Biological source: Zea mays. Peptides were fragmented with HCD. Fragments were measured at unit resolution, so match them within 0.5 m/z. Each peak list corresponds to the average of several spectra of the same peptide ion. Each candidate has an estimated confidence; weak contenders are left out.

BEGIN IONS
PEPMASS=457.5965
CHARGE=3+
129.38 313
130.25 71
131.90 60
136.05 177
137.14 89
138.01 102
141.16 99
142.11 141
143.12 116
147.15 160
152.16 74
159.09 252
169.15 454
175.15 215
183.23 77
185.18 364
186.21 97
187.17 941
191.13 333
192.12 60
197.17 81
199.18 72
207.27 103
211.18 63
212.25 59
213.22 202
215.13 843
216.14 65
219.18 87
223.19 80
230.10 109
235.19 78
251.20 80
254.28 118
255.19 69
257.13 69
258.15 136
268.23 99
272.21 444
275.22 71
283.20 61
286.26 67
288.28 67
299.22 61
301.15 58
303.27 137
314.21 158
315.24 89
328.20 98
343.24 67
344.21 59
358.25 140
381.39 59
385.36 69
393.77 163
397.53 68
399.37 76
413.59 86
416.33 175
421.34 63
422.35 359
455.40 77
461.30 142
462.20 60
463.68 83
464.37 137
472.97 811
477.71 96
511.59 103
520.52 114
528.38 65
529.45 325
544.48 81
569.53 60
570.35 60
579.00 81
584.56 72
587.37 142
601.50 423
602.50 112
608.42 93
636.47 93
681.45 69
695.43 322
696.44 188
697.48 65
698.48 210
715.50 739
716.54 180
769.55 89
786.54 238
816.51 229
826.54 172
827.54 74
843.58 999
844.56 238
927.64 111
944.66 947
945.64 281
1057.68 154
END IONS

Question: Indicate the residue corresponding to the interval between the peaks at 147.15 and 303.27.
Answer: Taking the difference yields 156.12, in agreement with arginine (R), residue mass 156.10.

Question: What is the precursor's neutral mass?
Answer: The m/z less the proton mass (1.00728), all multiplied by 3, is 1369.768 Da.

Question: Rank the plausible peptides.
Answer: VDVLTGANGQIRK, almost certain

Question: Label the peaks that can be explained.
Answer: {"y1": 147.15, "y2^2+": 152.16, "a2": 187.17, "b2-H2O": 197.17, "b2": 215.13, "y2": 303.27, "b3": 314.21, "y6^2+": 358.25, "y7^2+": 393.77, "y3": 416.33, "y8^2+": 422.35, "y9^2+": 472.97, "b5": 528.38, "y10^2+": 529.45, "y4": 544.48, "y11^2+": 579.00, "y5": 601.50, "y5 iso1": 602.50, "y12^2+": 636.47, "y6-NH3": 698.48, "y6": 715.50, "y6 iso1": 716.54, "y7-NH3": 769.55, "y7": 786.54, "y8-NH3": 826.54, "b9": 827.54, "y8": 843.58, "y8 iso1": 844.56, "y9": 944.66, "y9 iso1": 945.64, "y10": 1057.68}

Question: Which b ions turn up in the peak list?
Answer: b2, b3, b5 and b9.